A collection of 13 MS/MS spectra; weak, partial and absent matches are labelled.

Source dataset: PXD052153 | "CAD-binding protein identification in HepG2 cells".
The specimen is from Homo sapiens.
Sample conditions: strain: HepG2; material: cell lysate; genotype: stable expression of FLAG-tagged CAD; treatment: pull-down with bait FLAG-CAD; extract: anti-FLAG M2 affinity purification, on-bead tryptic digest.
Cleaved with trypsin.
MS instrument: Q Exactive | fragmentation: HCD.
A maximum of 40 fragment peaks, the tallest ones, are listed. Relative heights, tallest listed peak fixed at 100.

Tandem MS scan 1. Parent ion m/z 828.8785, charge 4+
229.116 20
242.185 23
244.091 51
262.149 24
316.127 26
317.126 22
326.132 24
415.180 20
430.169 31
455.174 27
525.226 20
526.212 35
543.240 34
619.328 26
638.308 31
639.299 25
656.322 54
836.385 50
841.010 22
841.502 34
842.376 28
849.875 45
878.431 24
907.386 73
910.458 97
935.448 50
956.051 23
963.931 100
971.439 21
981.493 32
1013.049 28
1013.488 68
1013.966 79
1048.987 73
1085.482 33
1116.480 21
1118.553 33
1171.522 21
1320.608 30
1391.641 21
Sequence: QDVEALWENMAVIDC[Carbamidomethyl]FASDHAPH[Carbamidomethyl]TLEEK, 70%
Explained peaks: 619.328 = y5; 910.458 = y7; 981.493 = y8; 1118.553 = y9; 1320.608 = y11; 1391.641 = y12; 849.875 = y14(2+); 907.386 = y15(2+); 963.931 = y16(2+); 1048.987 = y18(2+); 1171.522 = y20(2+); 244.091 = b2; 543.240 = b5; 656.322 = b6; 971.439 = b8; 1085.482 = b9; 326.132 = b3-NH3; 455.174 = b4-NH3; 525.226 = b5-H2O; 526.212 = b5-NH3; 638.308 = b6-H2O; 639.299 = b6-NH3; 229.116 = internal VE; 316.127 = internal WE; 317.126 = internal NMA; 415.180 = internal DVEA; 430.169 = internal WEN

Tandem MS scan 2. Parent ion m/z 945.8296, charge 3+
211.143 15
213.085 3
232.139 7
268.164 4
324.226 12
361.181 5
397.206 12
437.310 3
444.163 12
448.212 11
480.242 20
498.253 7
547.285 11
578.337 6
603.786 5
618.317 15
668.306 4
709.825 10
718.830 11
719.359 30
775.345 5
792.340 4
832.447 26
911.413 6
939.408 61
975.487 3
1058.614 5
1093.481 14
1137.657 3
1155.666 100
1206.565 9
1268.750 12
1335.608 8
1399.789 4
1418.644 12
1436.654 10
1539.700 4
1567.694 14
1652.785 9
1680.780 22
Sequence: C[Pyro-carbamidomethyl]GSRPPPGFPGLETMLPLLLTAVSEGR, 70%
Explained peaks: 232.139 = y2; 361.181 = y3; 448.212 = y4; 547.285 = y5; 618.317 = y6; 719.359 = y7; 832.447 = y8; 1058.614 = y10; 1155.666 = y11; 578.337 = y11(2+); 1268.750 = y12; 1399.789 = y13; 444.163 = b4; 792.340 = b8; 939.408 = b9; 1093.481 = b11; 1206.565 = b12; 603.786 = b12(2+); 1335.608 = b13; 668.306 = b13(2+); 1436.654 = b14; 718.830 = b14(2+); 1567.694 = b15; 1680.780 = b16; 1137.657 = y11-H2O; 1418.644 = b14-H2O; 709.825 = b14-H2O(2+); 775.345 = b15-H2O(2+); 911.413 = a9; 1539.700 = a15; 1652.785 = a16; 211.143 = internal LP; 268.164 = internal PGL; 324.226 = internal LPL; 397.206 = internal PGLE; 437.310 = internal LPLL; 498.253 = internal PGLET

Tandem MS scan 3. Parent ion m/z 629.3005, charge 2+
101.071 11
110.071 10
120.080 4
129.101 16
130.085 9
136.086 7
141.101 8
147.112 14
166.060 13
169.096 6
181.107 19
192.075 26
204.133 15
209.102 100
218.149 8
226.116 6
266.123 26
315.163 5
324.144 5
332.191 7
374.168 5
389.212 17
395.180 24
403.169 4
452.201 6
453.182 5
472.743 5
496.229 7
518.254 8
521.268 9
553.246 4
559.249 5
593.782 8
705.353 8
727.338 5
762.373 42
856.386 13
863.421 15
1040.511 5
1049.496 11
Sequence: AHWTPFE[Carbamidomethyl]GQK, 35%
Explained peaks: 147.112 = y1; 332.191 = y3; 518.254 = y4; 762.373 = y6; 863.421 = y7; 1049.496 = y8; 593.782 = y9(2+); 209.102 = b2; 395.180 = b3; 496.229 = b4; 129.101 = y1-H2O; 130.085 = y1-NH3; 315.163 = y3-NH3; 181.107 = a2; 324.144 = internal HW; 101.071 = imm. Q; 110.071 = imm. H; 120.080 = imm. F

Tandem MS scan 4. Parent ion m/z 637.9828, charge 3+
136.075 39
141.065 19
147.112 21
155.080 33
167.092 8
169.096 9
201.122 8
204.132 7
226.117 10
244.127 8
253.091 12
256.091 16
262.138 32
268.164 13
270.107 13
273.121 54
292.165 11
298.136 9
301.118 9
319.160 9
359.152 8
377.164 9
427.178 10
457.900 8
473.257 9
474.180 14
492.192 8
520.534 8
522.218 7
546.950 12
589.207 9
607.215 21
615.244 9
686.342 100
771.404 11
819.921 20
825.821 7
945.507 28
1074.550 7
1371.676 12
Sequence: ASDPGLPAEEPKEK[Glutaryl]SSR, 20%; or ASDPGLPAEEPK[Glutaryl]EKSSR, 15%
Positional isomers that this scan does not fully resolve.
Explained peaks, assuming the first: 945.507 = y7; 473.257 = y7(2+); 1074.550 = y8; 1371.676 = y11; 686.342 = y11(2+); 771.404 = y13(2+); 819.921 = y14(2+); 546.950 = y14(3+); 141.065 = b2-H2O; 256.091 = b3-H2O

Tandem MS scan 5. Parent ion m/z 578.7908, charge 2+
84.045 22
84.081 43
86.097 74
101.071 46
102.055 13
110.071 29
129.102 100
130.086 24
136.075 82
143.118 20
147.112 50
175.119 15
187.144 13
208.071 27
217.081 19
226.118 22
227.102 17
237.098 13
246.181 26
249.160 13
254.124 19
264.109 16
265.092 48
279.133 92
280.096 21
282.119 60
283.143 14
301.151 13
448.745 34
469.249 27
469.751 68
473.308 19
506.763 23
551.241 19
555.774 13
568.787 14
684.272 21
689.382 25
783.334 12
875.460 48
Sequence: [Carbamidomethyl]-SHWTDVQVK, 70%
Explained peaks: 147.112 = y1; 246.181 = y2; 473.308 = y4; 689.382 = y6; 875.460 = y7; 506.763 = y8(2+); 282.119 = b2; 684.272 = b5; 783.334 = b6; 129.102 = y1-H2O; 130.086 = y1-NH3; 264.109 = b2-H2O; 551.241 = b4-H2O; 254.124 = a2; 84.045 = imm. Q-NH3; 84.081 = imm. K-NH3; 101.071 = imm. Q; 110.071 = imm. H

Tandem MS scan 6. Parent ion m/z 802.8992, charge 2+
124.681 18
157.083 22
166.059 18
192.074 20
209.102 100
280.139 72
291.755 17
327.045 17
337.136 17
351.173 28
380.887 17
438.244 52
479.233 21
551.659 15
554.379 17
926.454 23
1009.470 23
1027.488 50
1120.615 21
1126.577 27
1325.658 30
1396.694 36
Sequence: AHAAQVTC[Carbamidomethyl]VAASPH[Carbamidomethyl]K, 70%
Explained peaks: 438.244 = y3; 926.454 = y8; 1027.488 = y9; 1325.658 = y12; 1396.694 = y13; 209.102 = b2; 280.139 = b3; 351.173 = b4; 479.233 = b5; 1009.470 = b10

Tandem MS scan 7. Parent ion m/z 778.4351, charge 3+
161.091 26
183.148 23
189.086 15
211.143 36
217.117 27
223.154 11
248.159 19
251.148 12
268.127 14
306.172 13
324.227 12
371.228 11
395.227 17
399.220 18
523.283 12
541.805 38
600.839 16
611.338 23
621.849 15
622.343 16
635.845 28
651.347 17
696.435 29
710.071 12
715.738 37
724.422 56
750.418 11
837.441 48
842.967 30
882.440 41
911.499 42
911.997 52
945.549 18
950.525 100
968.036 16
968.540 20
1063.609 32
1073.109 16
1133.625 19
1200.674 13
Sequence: TSPLLHSLVGQHILSVQQFTK, 99%
Formula: C106H173N29O30; Backbone bonds with an ion: 13 of 20; Order not fixed by the main ion series: T1-S2, P3-L4, S7-Q11, T20-K21
Explained peaks: 248.159 = y2; 395.227 = y3; 523.283 = y4; 651.347 = y5; 750.418 = y6; 837.441 = y7; 950.525 = y8; 1063.609 = y9; 1200.674 = y10; 600.839 = y10(2+); 842.967 = y15(2+); 911.499 = y16(2+); 968.036 = y17(2+); 1073.109 = y19(2+); 715.738 = y19(3+); 189.086 = b2; 399.220 = b4; 1133.625 = b11; 635.845 = b12(2+); 268.127 = b3-H2O; 161.091 = a2; 371.228 = a4; 183.148 = internal PL-CO; 211.143 = internal PL; 223.154 = internal LH-CO; 251.148 = internal LH; 324.227 = internal PLL; 911.997 = y16(2+) iso1; 968.540 = y17(2+) iso1

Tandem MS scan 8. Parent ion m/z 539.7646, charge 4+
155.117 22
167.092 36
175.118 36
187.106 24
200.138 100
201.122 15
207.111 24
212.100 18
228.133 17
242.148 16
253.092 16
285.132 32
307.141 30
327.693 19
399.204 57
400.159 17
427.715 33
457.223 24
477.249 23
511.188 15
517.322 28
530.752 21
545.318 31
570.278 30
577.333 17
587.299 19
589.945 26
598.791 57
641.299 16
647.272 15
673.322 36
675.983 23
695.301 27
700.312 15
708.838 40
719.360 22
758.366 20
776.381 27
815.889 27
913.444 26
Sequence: LQFHDVAGDIFH[Carbamidomethyl]QQC[Carbamidomethyl]KR, 55%; or LQFHDVAGDIFHQQC[Carbamidomethyl]K[Carbamidomethyl]R, 20%
Positional isomers that this scan does not fully resolve.
Explained peaks, assuming the first: 175.118 = y1; 719.360 = y5; 913.444 = y6; 457.223 = y6(2+); 530.752 = y7(2+); 587.299 = y8(2+); 673.322 = y10(2+); 708.838 = y11(2+); 758.366 = y12(2+); 815.889 = y13(2+); 589.945 = y14(3+); 242.148 = b2; 641.299 = b5; 228.133 = internal VAG; 400.159 = internal FHD

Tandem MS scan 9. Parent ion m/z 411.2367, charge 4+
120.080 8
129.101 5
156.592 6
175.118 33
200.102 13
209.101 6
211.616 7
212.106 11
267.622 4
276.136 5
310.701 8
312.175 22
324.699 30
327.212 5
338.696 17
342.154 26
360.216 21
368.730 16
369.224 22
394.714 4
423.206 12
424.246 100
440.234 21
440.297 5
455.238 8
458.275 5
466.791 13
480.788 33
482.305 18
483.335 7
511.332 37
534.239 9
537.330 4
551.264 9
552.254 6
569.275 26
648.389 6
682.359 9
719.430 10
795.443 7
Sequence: [Carbamidomethyl]-RIIAHAQLLEQHR, 70%
Explained peaks: 175.118 = y1; 312.175 = y2; 156.592 = y2(2+); 440.234 = y3; 569.275 = y4; 682.359 = y5; 795.443 = y6; 327.212 = b2; 440.297 = b3; 511.332 = b4; 648.389 = b5; 324.699 = b5(2+); 719.430 = b6; 360.216 = b6(2+); 424.246 = b7(2+); 480.788 = b8(2+); 537.330 = b9(2+); 423.206 = y3-NH3; 212.106 = y3-NH3(2+); 551.264 = y4-H2O; 552.254 = y4-NH3; 276.136 = y4-H2O(2+); 483.335 = a4; 200.102 = internal AQ; 209.101 = internal AH

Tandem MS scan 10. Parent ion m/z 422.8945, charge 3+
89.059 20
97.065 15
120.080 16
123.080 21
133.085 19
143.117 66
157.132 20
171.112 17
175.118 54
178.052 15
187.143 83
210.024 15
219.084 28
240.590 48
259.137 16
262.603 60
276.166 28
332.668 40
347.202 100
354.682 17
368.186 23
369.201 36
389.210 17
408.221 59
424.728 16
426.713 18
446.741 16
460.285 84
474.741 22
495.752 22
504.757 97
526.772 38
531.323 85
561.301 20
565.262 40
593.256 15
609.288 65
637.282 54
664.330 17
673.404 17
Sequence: TLGVDLVALATR, carrying a calcium ion in place of two protons (+37.947 Da) at an undetermined site, 90%
Explained peaks: 175.118 = y1; 276.166 = y2; 347.202 = y3; 460.285 = y4; 531.323 = y5; 526.772 = y10(2+); 389.210 = y11(3+); 637.282 = b6; 259.137 = y2-NH3; 187.143 = a2; 609.288 = a6

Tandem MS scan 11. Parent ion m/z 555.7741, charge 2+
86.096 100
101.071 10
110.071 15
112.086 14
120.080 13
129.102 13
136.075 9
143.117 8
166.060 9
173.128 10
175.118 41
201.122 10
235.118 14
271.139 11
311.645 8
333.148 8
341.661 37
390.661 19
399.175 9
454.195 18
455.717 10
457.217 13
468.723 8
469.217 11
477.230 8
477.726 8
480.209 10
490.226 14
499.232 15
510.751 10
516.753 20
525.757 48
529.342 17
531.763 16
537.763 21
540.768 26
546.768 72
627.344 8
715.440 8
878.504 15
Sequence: LSLDDLLQR + a calcium ion in place of two protons (+37.947 Da) (site open), 90%
Explained peaks: 175.118 = y1; 529.342 = y4; 341.661 = y5(2+); 399.175 = y6(2+); 455.717 = y7(2+); 499.232 = y8(2+); 201.122 = b2; 333.148 = y5-NH3(2+); 390.661 = y6-NH3(2+); 490.226 = y8-H2O(2+); 173.128 = a2; 546.768 = parent-H2O(2+); 86.096 = imm. L/I; 101.071 = imm. Q; 112.086 = imm. R-NH3

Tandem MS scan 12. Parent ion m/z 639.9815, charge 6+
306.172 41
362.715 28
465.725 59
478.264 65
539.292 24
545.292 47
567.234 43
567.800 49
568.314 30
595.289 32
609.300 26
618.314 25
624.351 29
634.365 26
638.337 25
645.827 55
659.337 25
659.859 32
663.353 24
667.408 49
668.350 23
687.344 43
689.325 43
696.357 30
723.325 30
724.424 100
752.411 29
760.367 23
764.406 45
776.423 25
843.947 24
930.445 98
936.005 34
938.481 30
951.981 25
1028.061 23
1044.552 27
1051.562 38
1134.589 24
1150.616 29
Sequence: RIFH[Carbamidomethyl]LPPQEDTYVEVDLEHEWTIPSHMPFSK, 20%; or [Carbamidomethyl]-RIFHLPPQEDTYVEVDLEHEWTIPSHMPFSK, 15%
Positional isomers that this scan does not fully resolve.
Explained peaks, assuming the first: 478.264 = y4; 609.300 = y5; 930.445 = y8; 465.725 = y8(2+); 306.172 = b4(2+); 724.424 = b5; 362.715 = b5(2+); 645.827 = b10(2+); 696.357 = b11(2+); 687.344 = b11-H2O(2+); 567.234 = internal PPQED

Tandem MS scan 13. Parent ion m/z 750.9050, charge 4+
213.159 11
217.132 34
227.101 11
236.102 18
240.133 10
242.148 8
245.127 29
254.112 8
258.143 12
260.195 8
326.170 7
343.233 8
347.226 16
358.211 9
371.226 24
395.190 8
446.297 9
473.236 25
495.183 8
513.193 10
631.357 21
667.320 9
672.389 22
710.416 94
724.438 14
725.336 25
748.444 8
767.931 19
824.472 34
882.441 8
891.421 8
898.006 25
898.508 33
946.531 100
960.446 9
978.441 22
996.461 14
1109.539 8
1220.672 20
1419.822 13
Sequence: LVQN[Ammonia-loss]GTEPSSLPFLDPNARPLVPEVSIK, 25%; or LVQ[Ammonia-loss]NGTEPSSLPFLDPNARPLVPEVSIK, 15%
Positional isomers that this scan does not fully resolve.
Explained peaks, assuming the first: 260.195 = y2; 347.226 = y3; 446.297 = y4; 672.389 = y6; 1419.822 = y13; 710.416 = y13(2+); 767.931 = y14(2+); 824.472 = y15(2+); 898.006 = y16(2+); 946.531 = y17(2+); 631.357 = y17(3+); 213.159 = b2; 725.336 = b7; 996.461 = b10; 1109.539 = b11; 891.421 = b9-H2O; 978.441 = b10-H2O; 217.132 = internal PF-CO; 227.101 = internal EP; 245.127 = internal PF; 326.170 = internal LDP; 358.211 = internal LPF; 473.236 = internal PFLD; 898.508 = y16(2+) iso1